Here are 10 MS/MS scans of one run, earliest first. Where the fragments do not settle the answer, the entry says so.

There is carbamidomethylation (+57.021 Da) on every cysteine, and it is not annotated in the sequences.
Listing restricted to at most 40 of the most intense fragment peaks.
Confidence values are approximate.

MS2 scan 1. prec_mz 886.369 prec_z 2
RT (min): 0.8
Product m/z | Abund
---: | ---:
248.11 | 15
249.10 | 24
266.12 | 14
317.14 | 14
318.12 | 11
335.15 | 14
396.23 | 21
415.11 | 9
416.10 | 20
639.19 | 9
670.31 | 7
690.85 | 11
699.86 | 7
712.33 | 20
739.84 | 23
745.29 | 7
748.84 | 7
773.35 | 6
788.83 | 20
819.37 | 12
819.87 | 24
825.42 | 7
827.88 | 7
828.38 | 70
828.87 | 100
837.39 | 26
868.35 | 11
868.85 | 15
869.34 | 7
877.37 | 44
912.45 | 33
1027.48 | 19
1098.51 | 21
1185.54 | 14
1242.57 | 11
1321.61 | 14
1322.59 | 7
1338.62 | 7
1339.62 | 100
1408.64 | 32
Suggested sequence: QHS[Phospho]PGSADSLSNDSQR[Label:13C(6)]
Estimated confidence: secure, 99%
Theoretical neutral mass: 1770.7266 Da
Share of listed intensity explained: 57%
Residues the ladder does not order: Q1-H2, S11-D13, S14-R16
Peak labels: y3+ (396.23), y6+ (712.33), y7+ (825.42), y8+ (912.45), y9+ (1027.48), y10+ (1098.51), y11+ (1185.54), y12+ (1242.57), y13+ (1339.62), y13++ (670.31), b2+ (266.12), y13-H2O+ (1321.61), y13-NH3+ (1322.59), y14-H3PO4+ (1408.64), y15-H3PO4++ (773.35), b2-H2O+ (248.11), b2-NH3+ (249.10), b3-H3PO4+ (335.15), b3-H2O+ (415.11), b3-NH3+ (416.10), parent-H3PO4++ (837.39), parent-H2O++ (877.37)

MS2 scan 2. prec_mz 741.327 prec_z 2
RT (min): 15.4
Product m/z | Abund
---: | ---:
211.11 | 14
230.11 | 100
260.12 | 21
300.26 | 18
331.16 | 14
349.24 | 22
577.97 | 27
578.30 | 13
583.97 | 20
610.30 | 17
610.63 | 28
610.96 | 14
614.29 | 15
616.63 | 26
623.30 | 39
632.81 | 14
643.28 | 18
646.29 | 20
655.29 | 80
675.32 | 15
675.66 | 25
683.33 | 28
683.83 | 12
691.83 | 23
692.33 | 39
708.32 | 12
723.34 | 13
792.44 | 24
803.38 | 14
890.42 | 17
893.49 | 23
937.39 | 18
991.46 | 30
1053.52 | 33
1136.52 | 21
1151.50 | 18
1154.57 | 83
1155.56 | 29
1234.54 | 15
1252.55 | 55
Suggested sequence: TQTCTSSSLS[Phospho]PTK[Label:2H(4)]
Estimated confidence: favoured, 80%
Could also be: TQTCTSSS[Phospho]LSPTK[Label:2H(4)], outside chance, 10%; TQTCTSS[Phospho]SLSPTK[Label:2H(4)], outside chance, 5%
Peak labels (best match): y3+ (349.24), y7+ (803.38), y8+ (890.42), y9+ (991.46), y10+ (1151.50), y11+ (1252.55), b2+ (230.11), b3+ (331.16), y8-H3PO4+ (792.44), y9-H3PO4+ (893.49), y10-H3PO4+ (1053.52), y11-H3PO4+ (1154.57), y11-H2O+ (1234.54)

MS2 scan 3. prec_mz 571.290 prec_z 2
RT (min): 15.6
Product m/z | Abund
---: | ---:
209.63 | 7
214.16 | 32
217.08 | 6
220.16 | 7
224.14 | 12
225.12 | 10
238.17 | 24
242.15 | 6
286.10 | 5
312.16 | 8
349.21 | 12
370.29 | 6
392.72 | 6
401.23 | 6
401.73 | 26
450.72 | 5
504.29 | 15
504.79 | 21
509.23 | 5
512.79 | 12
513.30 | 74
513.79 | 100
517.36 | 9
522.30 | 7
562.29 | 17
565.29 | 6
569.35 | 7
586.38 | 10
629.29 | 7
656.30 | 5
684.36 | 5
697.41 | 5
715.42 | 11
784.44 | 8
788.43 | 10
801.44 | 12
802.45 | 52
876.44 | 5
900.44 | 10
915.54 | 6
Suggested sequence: QLSES[Phospho]FK[Label:2H(4)]SK[Label:2H(4)]
Estimated confidence: secure, 99%
Theoretical neutral mass: 1140.5668 Da
Share of listed intensity explained: 45%
Residues the ladder does not order: Q1-L2, S3-E4, S8-K9
Peak labels: y2+ (238.17), y3+ (370.29), y4+ (517.36), y5+ (684.36), y7+ (900.44), y7++ (450.72), b2+ (242.15), y2-H2O+ (220.16), y5-H3PO4+ (586.38), y6-H3PO4+ (715.42), y7-H3PO4+ (802.45), y7-H3PO4++ (401.73), y8-H3PO4+ (915.54), b2-H2O+ (224.14), b2-NH3+ (225.12), b3-NH3+ (312.16), a2+ (214.16), parent-H3PO4++ (522.30), parent-H2O++ (562.29), int SE (217.08)

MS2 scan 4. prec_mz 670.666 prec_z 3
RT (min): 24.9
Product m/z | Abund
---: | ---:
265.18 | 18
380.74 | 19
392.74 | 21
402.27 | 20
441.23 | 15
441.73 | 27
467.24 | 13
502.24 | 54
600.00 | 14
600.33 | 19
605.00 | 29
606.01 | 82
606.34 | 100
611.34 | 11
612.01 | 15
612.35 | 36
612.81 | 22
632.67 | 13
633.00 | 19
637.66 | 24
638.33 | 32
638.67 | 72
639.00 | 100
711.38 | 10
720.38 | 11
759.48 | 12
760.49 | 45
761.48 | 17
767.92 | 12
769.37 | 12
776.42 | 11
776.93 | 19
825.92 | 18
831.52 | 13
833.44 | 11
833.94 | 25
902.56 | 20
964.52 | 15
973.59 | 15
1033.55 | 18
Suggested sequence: QSSGPSSS[Phospho]PAAAAAPEK[Label:2H(4)]PGPK[Label:2H(4)]
Estimated confidence: favoured, 65%
Could also be: QSSGPSS[Phospho]SPAAAAAPEK[Label:2H(4)]PGPK[Label:2H(4)], outside chance, 15%; QSSGPS[Phospho]SSPAAAAAPEK[Label:2H(4)]PGPK[Label:2H(4)], outside chance, 10%
Peak labels (best match): y4+ (402.27), y7+ (760.49), y7++ (380.74), y8+ (831.52), y9+ (902.56), y10+ (973.59), y17++ (825.92), y17-H3PO4++ (776.93)

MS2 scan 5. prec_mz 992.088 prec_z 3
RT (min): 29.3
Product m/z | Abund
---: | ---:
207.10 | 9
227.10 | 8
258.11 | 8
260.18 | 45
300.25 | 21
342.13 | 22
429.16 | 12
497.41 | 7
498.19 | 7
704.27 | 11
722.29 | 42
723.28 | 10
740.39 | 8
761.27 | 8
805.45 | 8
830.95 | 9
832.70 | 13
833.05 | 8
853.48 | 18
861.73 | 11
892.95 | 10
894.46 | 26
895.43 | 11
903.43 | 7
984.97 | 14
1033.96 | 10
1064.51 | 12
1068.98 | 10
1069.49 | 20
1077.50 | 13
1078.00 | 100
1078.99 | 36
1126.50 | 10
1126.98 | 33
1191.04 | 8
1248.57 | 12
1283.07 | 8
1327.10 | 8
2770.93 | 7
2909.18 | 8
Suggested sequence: R[Label:13C(6)]PGTQGHLGPEK[Label:2H(4)]EEEES[Phospho]DGEPEDSSTS
Estimated confidence: probable, 90%
Theoretical neutral mass: 2973.2394 Da
Share of listed intensity explained: 49%
Residues the ladder does not order: R1-P2, G3-H7, G9-E16, S17-D18, G19-E20, P21-S25, T26-S27
Peak labels: y2+ (207.10), y7+ (722.29), b2+ (260.18), b7+ (740.39), b8+ (853.48), b16++ (892.95), b18++ (1033.96), y7-H2O+ (704.27), b18-H3PO4++ (984.97), b20-H3PO4++ (1078.00), b23-H3PO4++ (1248.57), int PE (227.10), int PED (342.13), int PEDS (429.16)

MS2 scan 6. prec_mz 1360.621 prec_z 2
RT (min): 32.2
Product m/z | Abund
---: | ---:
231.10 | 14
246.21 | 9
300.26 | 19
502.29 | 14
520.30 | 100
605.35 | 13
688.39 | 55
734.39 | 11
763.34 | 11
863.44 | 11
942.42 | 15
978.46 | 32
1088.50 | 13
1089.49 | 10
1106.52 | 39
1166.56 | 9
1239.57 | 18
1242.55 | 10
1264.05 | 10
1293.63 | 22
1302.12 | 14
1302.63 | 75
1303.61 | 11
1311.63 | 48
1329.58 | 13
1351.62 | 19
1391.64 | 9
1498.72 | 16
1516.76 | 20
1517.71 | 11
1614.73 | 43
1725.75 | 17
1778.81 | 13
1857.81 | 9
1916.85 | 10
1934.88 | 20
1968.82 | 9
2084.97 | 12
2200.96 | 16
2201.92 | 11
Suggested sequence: TEIK[Label:2H(4)]EEEDQPSTSATQSS[Phospho]PAPGQSK[Label:2H(4)]
Estimated confidence: probable, 85%
Theoretical neutral mass: 2719.2313 Da
Share of listed intensity explained: 70%
Residues the ladder does not order: T1-E2, I3-E5, P10-T12, A14-Q16, S17-S18, P19-A20, P21-K25
Peak labels: y5+ (520.30), y7+ (688.39), y9+ (942.42), y12+ (1242.55), y13+ (1329.58), y16+ (1614.73), y18+ (1857.81), b2+ (231.10), b5+ (605.35), b6+ (734.39), b7+ (863.44), b8+ (978.46), b9+ (1106.52), b12+ (1391.64), b16+ (1778.81), b20+ (2200.96), y5-H2O+ (502.29), y16-H3PO4+ (1516.76), y17-NH3+ (1725.75), y19-H2O+ (1968.82), b9-H2O+ (1088.50), b9-NH3+ (1089.49), b18-H3PO4+ (1934.88), parent-H3PO4++ (1311.63), parent-H2O++ (1351.62), int IK[Label:2H(4)] (246.21)

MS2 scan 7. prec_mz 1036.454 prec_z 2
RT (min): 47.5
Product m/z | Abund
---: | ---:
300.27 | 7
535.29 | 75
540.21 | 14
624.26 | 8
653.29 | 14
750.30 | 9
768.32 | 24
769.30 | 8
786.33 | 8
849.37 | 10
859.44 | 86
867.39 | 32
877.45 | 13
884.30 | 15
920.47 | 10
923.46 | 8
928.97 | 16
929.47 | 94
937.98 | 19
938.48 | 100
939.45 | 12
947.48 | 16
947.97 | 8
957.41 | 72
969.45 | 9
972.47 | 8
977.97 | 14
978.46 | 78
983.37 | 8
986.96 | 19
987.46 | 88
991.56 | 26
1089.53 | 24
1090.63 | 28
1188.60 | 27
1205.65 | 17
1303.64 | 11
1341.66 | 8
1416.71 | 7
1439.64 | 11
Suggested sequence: S[Phospho]GSSQELDVK[Label:2H(4)]PSAS[Phospho]PQER[Label:13C(6)]
Estimated confidence: uncertain, 50%
Could also be: SGSS[Phospho]QELDVK[Label:2H(4)]PSAS[Phospho]PQER[Label:13C(6)], outside chance, 20%; SGS[Phospho]SQELDVK[Label:2H(4)]PSAS[Phospho]PQER[Label:13C(6)], outside chance, 15%
Peak labels (best match): y4+ (535.29), y8+ (957.41), y9+ (1089.53), y10+ (1188.60), y12+ (1416.71), b8+ (884.30), b9+ (983.37), y8-H3PO4+ (859.44), y9-H3PO4+ (991.56), y10-H3PO4+ (1090.63), y11-H3PO4+ (1205.65), b8-H3PO4+ (786.33), b14-H3PO4+ (1439.64), parent-H3PO4++ (987.46)

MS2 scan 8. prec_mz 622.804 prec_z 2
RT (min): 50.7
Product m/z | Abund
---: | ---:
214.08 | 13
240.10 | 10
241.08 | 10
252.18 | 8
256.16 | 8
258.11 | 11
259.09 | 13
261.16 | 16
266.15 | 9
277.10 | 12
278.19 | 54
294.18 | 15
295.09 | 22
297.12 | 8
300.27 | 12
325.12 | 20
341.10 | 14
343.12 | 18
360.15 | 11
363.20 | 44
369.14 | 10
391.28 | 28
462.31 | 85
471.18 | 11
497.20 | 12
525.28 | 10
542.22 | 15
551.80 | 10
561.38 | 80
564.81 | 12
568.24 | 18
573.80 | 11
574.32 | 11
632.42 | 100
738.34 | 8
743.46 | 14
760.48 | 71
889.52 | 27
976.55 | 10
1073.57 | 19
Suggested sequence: TS[Phospho]SEQAVALPR[Label:13C(6)]
Estimated confidence: favoured, 70%
Could also be: T[Phospho]SSEQAVALPR[Label:13C(6)], outside chance, 25%
Peak labels (best match): y2+ (278.19), y3+ (391.28), y4+ (462.31), y5+ (561.38), y6+ (632.42), y7+ (760.48), y8+ (889.52), y9+ (976.55), y2-NH3+ (261.16), b3-H3PO4+ (258.11)

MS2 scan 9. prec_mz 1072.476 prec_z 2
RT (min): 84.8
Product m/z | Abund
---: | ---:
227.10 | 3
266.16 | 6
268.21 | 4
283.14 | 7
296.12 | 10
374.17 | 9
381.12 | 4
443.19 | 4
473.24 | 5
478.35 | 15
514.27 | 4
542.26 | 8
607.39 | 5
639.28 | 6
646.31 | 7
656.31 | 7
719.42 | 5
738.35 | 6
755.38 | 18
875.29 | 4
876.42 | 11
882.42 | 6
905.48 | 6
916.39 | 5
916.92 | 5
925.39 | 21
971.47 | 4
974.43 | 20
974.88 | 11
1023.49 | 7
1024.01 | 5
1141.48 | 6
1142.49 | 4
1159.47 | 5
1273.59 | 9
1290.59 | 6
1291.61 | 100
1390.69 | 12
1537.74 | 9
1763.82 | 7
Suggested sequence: NVS[Phospho]PEFVPCEGEGGFGLHK[Label:2H(4)]
Estimated confidence: probable, 90%
Theoretical neutral mass: 2142.9384 Da
Share of listed intensity explained: 56%
Residues the ladder does not order: N1-S3, P4-E5, P8-E10, G11-E12, G13-K19
Peak labels: y7+ (719.42), y9+ (905.48), y12+ (1291.61), y12++ (646.31), y13+ (1390.69), y14+ (1537.74), y16+ (1763.82), y16++ (882.42), b3+ (381.12), y12-H2O+ (1273.59), b3-H3PO4+ (283.14), b6-H3PO4+ (656.31), b7-H3PO4+ (755.38), parent-H3PO4++ (1023.49), int PE (227.10), int PEF (374.17), int PEFV (473.24)

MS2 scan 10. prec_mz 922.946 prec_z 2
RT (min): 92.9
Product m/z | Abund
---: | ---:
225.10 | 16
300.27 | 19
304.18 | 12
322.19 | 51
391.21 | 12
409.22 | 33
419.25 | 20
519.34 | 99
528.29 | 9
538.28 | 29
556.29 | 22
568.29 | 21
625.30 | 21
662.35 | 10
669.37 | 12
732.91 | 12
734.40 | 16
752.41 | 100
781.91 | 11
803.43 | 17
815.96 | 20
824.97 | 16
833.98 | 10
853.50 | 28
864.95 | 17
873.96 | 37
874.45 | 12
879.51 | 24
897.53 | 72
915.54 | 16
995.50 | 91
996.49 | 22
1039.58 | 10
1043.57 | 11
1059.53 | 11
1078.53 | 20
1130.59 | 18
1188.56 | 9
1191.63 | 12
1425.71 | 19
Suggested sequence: ALHSFIT[Phospho]PPTT[Phospho]PQLR[Label:13C(6)]
Estimated confidence: probable, 85%
Could also be: ALHSFIT[Phospho]PPT[Phospho]TPQLR[Label:13C(6)], outside chance, 15%
Theoretical neutral mass: 1843.8730 Da
Share of listed intensity explained: 62%
Residues the ladder does not order: A1-H3, P8-T11, P12-R15
Peak labels (best match): y4+ (519.34), y8+ (995.50), b3+ (322.19), b4+ (409.22), b5+ (556.29), b6+ (669.37), y8-H3PO4+ (897.53), y9-H3PO4+ (1078.53), y10-H3PO4+ (1191.63), b3-H2O+ (304.18), b4-H2O+ (391.21), b5-H2O+ (538.28), b7-H3PO4+ (752.41), a5+ (528.29), parent-H3PO4++ (873.96), int HS (225.10)

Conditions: The biological source of the sample is Homo sapiens. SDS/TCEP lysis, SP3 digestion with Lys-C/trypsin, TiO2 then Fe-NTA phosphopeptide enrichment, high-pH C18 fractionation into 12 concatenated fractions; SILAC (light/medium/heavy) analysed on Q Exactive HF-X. Sample conditions: strain: Jurkat (CD22BBz CAR clone) co-incubated with NALM6; material: cells; time: 15 min co-incubation; extract: phosphopeptides (TiO2 and Fe-NTA enrichment); fraction: high pH fraction 5. The proteins underwent trypsin digestion. Fragmentation by HCD; spectra measured on Q Exactive HF-X.